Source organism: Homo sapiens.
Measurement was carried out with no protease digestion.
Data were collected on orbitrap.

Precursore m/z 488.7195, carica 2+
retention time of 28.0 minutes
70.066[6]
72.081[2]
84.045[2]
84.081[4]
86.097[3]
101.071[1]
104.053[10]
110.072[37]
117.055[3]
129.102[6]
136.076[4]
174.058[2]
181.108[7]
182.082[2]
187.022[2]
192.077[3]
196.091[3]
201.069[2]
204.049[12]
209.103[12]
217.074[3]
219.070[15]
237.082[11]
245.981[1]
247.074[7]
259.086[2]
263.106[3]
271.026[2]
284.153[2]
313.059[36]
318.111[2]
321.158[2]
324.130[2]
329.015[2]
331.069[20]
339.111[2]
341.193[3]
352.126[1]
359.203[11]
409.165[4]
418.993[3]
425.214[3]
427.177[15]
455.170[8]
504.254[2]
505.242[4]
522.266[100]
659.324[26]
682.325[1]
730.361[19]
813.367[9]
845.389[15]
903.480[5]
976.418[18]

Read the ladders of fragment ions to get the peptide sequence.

The precursor has m/z 488.7195 and charge 2+, which gives a neutral mass of 975.424 Da.

y series, read from the C-terminus, starting from water plus a proton (19.018):
y1 182.082: +163.064 = Y
y3 425.214: +243.132 = possibly D + K, or R + S
y4 522.266: +97.052 = P
y5 659.324: +137.058 = H
y6 730.361: +71.037 = A
y7 845.389: +115.028 = D
Intact peptide (MH+) less the final y ion: 131.04 = M

The b series is read from the N-terminus and starts from a proton (1.007):
b2 247.074: +246.067 = possibly D + M
b3 318.111: +71.037 = A
b4 455.170: +137.059 = H

Together the steps give MDAHP[gap 243.132]Y, with each open stretch written as its mass.

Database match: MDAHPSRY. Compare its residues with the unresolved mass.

SR weighs 243.133, for the gap of 243.132.
The peptide's calculated mass is 975.423 Da.

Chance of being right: 0.99
Peak labels:
182.08 y1
425.21 y3
522.27 y4
659.32 y5
730.36 y6
845.39 y7
247.07 b2
318.11 b3
455.17 b4
321.16 y2-NH3
504.25 y4-H2O
505.24 y4-NH3
427.18 a4
181.11 AH-CO internal
209.10 AH internal
324.13 DAH internal
341.19 PSR internal
70.07 imm(P)
104.05 imm(M)
110.07 imm(H)
136.08 imm(Y)